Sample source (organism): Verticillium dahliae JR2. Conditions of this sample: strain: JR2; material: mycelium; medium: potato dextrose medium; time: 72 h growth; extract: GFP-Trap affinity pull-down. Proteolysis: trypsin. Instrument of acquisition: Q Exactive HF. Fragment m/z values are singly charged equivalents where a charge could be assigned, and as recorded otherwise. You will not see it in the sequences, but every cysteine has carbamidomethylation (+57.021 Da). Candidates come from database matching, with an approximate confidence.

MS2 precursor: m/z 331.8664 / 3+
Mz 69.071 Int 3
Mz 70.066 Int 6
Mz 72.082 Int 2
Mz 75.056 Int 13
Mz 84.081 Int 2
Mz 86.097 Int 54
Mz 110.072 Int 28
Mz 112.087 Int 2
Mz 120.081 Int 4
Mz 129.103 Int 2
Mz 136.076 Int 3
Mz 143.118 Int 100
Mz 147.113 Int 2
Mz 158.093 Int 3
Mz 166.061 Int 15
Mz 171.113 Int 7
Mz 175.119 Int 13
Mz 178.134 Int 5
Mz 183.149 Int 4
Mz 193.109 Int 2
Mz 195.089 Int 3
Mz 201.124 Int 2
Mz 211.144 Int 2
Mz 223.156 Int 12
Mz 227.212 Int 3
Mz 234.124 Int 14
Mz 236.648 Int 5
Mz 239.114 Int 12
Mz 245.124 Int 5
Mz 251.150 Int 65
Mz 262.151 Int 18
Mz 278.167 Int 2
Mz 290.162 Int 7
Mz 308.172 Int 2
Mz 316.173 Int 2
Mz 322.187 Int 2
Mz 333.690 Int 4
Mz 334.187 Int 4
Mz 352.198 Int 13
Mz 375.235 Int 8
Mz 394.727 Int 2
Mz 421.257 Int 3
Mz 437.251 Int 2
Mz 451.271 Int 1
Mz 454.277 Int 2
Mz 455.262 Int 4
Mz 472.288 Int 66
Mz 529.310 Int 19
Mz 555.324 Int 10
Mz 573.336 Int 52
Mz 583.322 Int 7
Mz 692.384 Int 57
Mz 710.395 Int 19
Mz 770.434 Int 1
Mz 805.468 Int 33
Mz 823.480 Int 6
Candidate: GILHTPISR
ID confidence: 99%
Modifications: none
Formula: C44H76N14O12
Calculated mass: 992.5767 Da
Error: +0.7 ppm
Share of listed intensity explained: 84%
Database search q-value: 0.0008
Marked peaks: 70.066 = imm(P) | 86.097 = imm(L/I) | 110.072 = imm(H) | 112.087 = imm(R-17) | 143.118 = a2 | 158.093 = y1-17 | 171.113 = b2 | 175.119 = y1 | 183.149 = int PI-28 | 201.124 = int IS | 211.144 = int PI | 223.156 = int LH-28 | 236.648 = y4^2 | 239.114 = int HT | 245.124 = y2-17 | 251.150 = int LH | 262.151 = y2 | 278.167 = y5-18^2 | 334.187 = int LHT-18 | 352.198 = int LHT | 375.235 = y3 | 421.257 = b4 | 454.277 = y4-18 | 455.262 = y4-17 | 472.288 = y4 | 555.324 = y5-18 | 573.336 = y5 | 692.384 = y6-18 | 710.395 = y6 | 805.468 = y7-18 | 823.480 = y7